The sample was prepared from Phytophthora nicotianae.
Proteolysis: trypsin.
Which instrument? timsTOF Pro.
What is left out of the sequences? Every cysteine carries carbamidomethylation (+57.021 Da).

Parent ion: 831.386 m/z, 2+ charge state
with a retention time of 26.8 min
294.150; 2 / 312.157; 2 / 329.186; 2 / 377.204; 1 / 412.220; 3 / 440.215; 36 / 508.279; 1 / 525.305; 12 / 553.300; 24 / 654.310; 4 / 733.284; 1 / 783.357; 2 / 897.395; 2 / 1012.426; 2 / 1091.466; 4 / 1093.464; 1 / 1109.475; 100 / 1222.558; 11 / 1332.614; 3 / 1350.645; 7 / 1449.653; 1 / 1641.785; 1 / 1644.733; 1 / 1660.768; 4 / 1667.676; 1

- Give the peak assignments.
  377.204  y3 +TEK
654.310  y6 +GGY
783.357  y7 +E
897.395  y8 +N
1012.426  y9 +D
1109.475  y10 +P
1222.558  y11 +I
312.157  b3 +[Gln->pyro-Glu]-QTV
440.215  b4 +Q
553.300  b5 +I
1091.466  y10-H2O
1332.614  y12-H2O
294.150  b3-H2O
412.220  a4
525.305  a5

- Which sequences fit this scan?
  [Gln->pyro-Glu]-QTVQIPDNEGGYTEK
How sure: secure, 99%
Competing matches: none

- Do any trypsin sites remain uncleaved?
  No missed cleavages.

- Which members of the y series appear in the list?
  y3, y6, y7, y8, y9, y10 and y11.

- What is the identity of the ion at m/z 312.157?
  The identity of the m/z 312.157 peak is b3: the first 3 residues (QTV), charge 1+.

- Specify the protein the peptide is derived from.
  EF-hand domain-containing protein (AM587_10015771, A0A0W8DWC5), residues 310 to 324 (other genes whose proteins hold it: 1).